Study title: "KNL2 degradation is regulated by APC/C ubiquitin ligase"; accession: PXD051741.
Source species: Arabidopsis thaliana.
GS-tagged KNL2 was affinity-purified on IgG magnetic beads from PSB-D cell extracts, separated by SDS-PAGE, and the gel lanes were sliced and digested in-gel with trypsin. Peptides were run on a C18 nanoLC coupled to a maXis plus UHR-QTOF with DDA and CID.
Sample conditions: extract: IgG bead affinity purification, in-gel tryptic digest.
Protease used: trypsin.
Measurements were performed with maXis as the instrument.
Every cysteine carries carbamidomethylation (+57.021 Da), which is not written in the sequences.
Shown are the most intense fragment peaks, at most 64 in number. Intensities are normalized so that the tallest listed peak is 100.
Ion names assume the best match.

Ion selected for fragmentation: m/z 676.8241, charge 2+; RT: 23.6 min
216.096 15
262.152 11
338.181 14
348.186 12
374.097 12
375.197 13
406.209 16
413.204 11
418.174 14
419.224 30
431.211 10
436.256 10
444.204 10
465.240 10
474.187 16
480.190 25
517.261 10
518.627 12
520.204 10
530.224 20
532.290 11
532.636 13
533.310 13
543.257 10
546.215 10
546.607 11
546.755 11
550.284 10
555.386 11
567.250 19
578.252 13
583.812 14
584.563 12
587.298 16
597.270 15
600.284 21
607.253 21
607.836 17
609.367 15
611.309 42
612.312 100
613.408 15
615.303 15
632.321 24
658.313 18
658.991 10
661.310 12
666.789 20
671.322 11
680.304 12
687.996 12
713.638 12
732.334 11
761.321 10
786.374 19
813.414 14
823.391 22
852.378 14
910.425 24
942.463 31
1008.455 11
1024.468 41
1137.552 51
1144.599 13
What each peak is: y4 = 348.186, y5 +A = 419.224, y8 +FQE = 823.391, y9 +S = 910.425, y10 +N = 1024.468, y11 +L = 1137.552, b2 +SQ = 216.096, y7-H2O = 658.313
Peptide: SQLNSFQEASGGK (prob. 0.99)
Modified residues: none
Monoisotopic mass: 1351.6368 Da
Error: -2.3 ppm
Bonds covered: 6 of 12
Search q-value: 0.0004